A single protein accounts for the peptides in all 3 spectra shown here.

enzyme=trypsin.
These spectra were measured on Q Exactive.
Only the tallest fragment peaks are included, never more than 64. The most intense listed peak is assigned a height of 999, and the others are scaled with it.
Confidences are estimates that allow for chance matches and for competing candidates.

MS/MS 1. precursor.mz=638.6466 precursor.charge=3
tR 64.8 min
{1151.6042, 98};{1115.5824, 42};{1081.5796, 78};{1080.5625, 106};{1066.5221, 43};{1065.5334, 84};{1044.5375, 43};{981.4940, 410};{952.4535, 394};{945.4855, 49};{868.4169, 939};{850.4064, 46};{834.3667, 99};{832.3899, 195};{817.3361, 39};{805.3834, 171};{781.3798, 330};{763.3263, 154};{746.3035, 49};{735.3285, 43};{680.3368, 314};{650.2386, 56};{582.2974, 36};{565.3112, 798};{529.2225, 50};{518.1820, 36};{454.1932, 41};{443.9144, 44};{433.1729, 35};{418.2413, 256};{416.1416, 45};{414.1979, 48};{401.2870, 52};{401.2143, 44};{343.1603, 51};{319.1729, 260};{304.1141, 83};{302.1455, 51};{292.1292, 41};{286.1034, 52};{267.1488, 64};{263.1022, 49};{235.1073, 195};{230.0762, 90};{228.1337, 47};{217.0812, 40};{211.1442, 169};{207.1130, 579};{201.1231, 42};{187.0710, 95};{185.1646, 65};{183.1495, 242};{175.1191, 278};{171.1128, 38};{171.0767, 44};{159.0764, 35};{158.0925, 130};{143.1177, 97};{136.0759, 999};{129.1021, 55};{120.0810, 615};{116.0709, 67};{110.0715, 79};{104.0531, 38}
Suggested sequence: AYGEDNIAVLSTDFVGSR
Reliability: 99%
Matched peaks:
{1151.6042, 98} <y11>;{1115.5824, 42} <unassigned>;{1081.5796, 78} <unassigned>;{1080.5625, 106} <y10>;{1066.5221, 43} <unassigned>;{1065.5334, 84} <unassigned>;{1044.5375, 43} <unassigned>;{981.4940, 410} <y9>;{952.4535, 394} <unassigned>;{945.4855, 49} <unassigned>;{868.4169, 939} <y8>;{850.4064, 46} <y8-H2O>;{834.3667, 99} <b8>;{832.3899, 195} <unassigned>;{817.3361, 39} <b8-NH3>;{805.3834, 171} <unassigned>;{781.3798, 330} <y7>;{763.3263, 154} <b7>;{746.3035, 49} <b7-NH3>;{735.3285, 43} <a7>;{680.3368, 314} <y6>;{650.2386, 56} <b6>;{582.2974, 36} <unassigned>;{565.3112, 798} <y5>;{529.2225, 50} <unassigned>;{518.1820, 36} <b5-H2O>;{454.1932, 41} <unassigned>;{443.9144, 44} <unassigned>;{433.1729, 35} <unassigned>;{418.2413, 256} <y4>;{416.1416, 45} <int(GEDN)>;{414.1979, 48} <int(DNIA)>;{401.2870, 52} <unassigned>;{401.2143, 44} <y4-NH3>;{343.1603, 51} <int(DNI)>;{319.1729, 260} <y3>;{304.1141, 83} <int(STD)>;{302.1455, 51} <y3-NH3>;{292.1292, 41} <b3>;{286.1034, 52} <int(STD-H2O)>;{267.1488, 64} <unassigned>;{263.1022, 49} <int(DF)>;{235.1073, 195} <b2>;{230.0762, 90} <int(DN)>;{228.1337, 47} <int(NI)>;{217.0812, 40} <int(TD)>;{211.1442, 169} <unassigned>;{207.1130, 579} <a2>;{201.1231, 42} <int(LS)>;{187.0710, 95} <int(GE)>;{185.1646, 65} <unassigned>;{183.1495, 242} <unassigned>;{175.1191, 278} <y1>;{171.1128, 38} <int(AV)>;{171.0767, 44} <unassigned>;{159.0764, 35} <int(GE-CO)>;{158.0925, 130} <y1-NH3>;{143.1177, 97} <int(AV-CO)>;{136.0759, 999} <immonium Y>;{129.1021, 55} <unassigned>;{120.0810, 615} <immonium F>;{116.0709, 67} <unassigned>;{110.0715, 79} <unassigned>;{104.0531, 38} <unassigned>
Further peaks fit a co-eluting peptide: LPLFC(cam)EDLIR [z=2] - 211.1442 -> b2, 401.2870 -> y3, 805.3834 -> y6, 952.4535 -> y7, 1065.5334 -> y8

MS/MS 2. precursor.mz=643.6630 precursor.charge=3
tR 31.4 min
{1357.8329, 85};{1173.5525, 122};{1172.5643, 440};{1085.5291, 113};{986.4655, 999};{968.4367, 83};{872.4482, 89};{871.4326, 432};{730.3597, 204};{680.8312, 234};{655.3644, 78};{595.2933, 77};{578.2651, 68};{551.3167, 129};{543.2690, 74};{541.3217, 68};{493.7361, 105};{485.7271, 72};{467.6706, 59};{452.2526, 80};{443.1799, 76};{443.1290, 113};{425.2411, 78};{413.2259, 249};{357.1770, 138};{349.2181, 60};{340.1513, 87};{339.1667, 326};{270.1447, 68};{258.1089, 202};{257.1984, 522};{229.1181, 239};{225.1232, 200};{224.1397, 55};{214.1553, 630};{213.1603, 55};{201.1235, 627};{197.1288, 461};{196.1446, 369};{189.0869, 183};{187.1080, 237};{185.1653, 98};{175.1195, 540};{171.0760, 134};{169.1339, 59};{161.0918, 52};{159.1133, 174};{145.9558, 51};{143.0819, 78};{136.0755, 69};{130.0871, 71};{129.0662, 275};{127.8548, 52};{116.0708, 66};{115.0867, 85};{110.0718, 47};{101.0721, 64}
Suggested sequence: QIDIVSTSVDSENKTHR
Reliability: 99%
Matched peaks:
{1357.8329, 85} <unassigned>;{1173.5525, 122} <unassigned>;{1172.5643, 440} <y10>;{1085.5291, 113} <y9>;{986.4655, 999} <y8>;{968.4367, 83} <unassigned>;{872.4482, 89} <unassigned>;{871.4326, 432} <y7>;{730.3597, 204} <y13(2+)>;{680.8312, 234} <y12(2+)>;{655.3644, 78} <y5>;{595.2933, 77} <unassigned>;{578.2651, 68} <unassigned>;{551.3167, 129} <b5-H2O>;{543.2690, 74} <y9(2+)>;{541.3217, 68} <y4>;{493.7361, 105} <y8(2+)>;{485.7271, 72} <unassigned>;{467.6706, 59} <unassigned>;{452.2526, 80} <b4-H2O>;{443.1799, 76} <unassigned>;{443.1290, 113} <unassigned>;{425.2411, 78} <unassigned>;{413.2259, 249} <y3>;{357.1770, 138} <b3>;{349.2181, 60} <unassigned>;{340.1513, 87} <b3-NH3>;{339.1667, 326} <b3-H2O>;{270.1447, 68} <unassigned>;{258.1089, 202} <unassigned>;{257.1984, 522} <unassigned>;{229.1181, 239} <int(ID)>;{225.1232, 200} <b2-NH3>;{224.1397, 55} <b2-H2O>;{214.1553, 630} <a2>;{213.1603, 55} <int(IV)>;{201.1235, 627} <int(ID-CO)>;{197.1288, 461} <unassigned>;{196.1446, 369} <unassigned>;{189.0869, 183} <int(ST)>;{187.1080, 237} <int(VS)>;{185.1653, 98} <int(IV-CO)>;{175.1195, 540} <y1>;{171.0760, 134} <int(ST-H2O)>;{169.1339, 59} <unassigned>;{161.0918, 52} <int(ST-CO)>;{159.1133, 174} <int(VS-CO)>;{145.9558, 51} <unassigned>;{143.0819, 78} <unassigned>;{136.0755, 69} <unassigned>;{130.0871, 71} <unassigned>;{129.0662, 275} <unassigned>;{127.8548, 52} <unassigned>;{116.0708, 66} <unassigned>;{115.0867, 85} <unassigned>;{110.0718, 47} <immonium H>;{101.0721, 64} <a1>

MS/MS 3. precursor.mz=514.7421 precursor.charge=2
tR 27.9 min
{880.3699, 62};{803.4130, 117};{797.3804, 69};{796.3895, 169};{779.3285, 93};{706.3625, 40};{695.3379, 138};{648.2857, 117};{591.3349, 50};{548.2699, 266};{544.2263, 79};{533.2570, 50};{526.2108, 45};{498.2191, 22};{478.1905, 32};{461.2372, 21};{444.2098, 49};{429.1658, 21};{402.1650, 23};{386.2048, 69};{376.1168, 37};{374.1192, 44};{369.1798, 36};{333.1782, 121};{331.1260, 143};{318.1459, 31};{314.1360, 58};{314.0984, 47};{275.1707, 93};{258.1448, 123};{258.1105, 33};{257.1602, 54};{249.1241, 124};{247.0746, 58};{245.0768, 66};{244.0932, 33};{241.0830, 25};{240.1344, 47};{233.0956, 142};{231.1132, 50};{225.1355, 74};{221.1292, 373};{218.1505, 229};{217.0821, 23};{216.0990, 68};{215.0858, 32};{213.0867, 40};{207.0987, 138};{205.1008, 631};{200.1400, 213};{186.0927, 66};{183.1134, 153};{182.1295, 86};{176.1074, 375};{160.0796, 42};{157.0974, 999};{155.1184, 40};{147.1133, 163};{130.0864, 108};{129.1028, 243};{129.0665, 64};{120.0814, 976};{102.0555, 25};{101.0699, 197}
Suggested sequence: TMTFSQDAK
Reliability: 99%
Matched peaks:
{880.3699, 62} <unassigned>;{803.4130, 117} <unassigned>;{797.3804, 69} <unassigned>;{796.3895, 169} <y7>;{779.3285, 93} <unassigned>;{706.3625, 40} <unassigned>;{695.3379, 138} <y6>;{648.2857, 117} <unassigned>;{591.3349, 50} <unassigned>;{548.2699, 266} <y5>;{544.2263, 79} <unassigned>;{533.2570, 50} <unassigned>;{526.2108, 45} <unassigned>;{498.2191, 22} <unassigned>;{478.1905, 32} <unassigned>;{461.2372, 21} <y4>;{444.2098, 49} <y4-NH3>;{429.1658, 21} <unassigned>;{402.1650, 23} <int(SQDA)>;{386.2048, 69} <unassigned>;{376.1168, 37} <unassigned>;{374.1192, 44} <unassigned>;{369.1798, 36} <unassigned>;{333.1782, 121} <y3>;{331.1260, 143} <int(SQD)>;{318.1459, 31} <unassigned>;{314.1360, 58} <unassigned>;{314.0984, 47} <unassigned>;{275.1707, 93} <unassigned>;{258.1448, 123} <unassigned>;{258.1105, 33} <unassigned>;{257.1602, 54} <unassigned>;{249.1241, 124} <unassigned>;{247.0746, 58} <unassigned>;{245.0768, 66} <unassigned>;{244.0932, 33} <unassigned>;{241.0830, 25} <unassigned>;{240.1344, 47} <unassigned>;{233.0956, 142} <b2>;{231.1132, 50} <unassigned>;{225.1355, 74} <unassigned>;{221.1292, 373} <unassigned>;{218.1505, 229} <y2>;{217.0821, 23} <unassigned>;{216.0990, 68} <unassigned>;{215.0858, 32} <b2-H2O>;{213.0867, 40} <unassigned>;{207.0987, 138} <unassigned>;{205.1008, 631} <a2>;{200.1400, 213} <y2-H2O>;{186.0927, 66} <unassigned>;{183.1134, 153} <unassigned>;{182.1295, 86} <unassigned>;{176.1074, 375} <unassigned>;{160.0796, 42} <unassigned>;{157.0974, 999} <unassigned>;{155.1184, 40} <unassigned>;{147.1133, 163} <y1>;{130.0864, 108} <y1-NH3>;{129.1028, 243} <y1-H2O>;{129.0665, 64} <unassigned>;{120.0814, 976} <immonium F>;{102.0555, 25} <unassigned>;{101.0699, 197} <immonium Q>

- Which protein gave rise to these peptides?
  Protein-export membrane protein SecF (secF, A0A0B7GZZ2, Treponema phagedenis).

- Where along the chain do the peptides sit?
  TMTFSQDAK (64-72), QIDIVSTSVDSENKTHR (73-89), AYGEDNIAVLSTDFVGSR (208-225).

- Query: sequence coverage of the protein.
  covered=44; length=410 residues; coverage=11%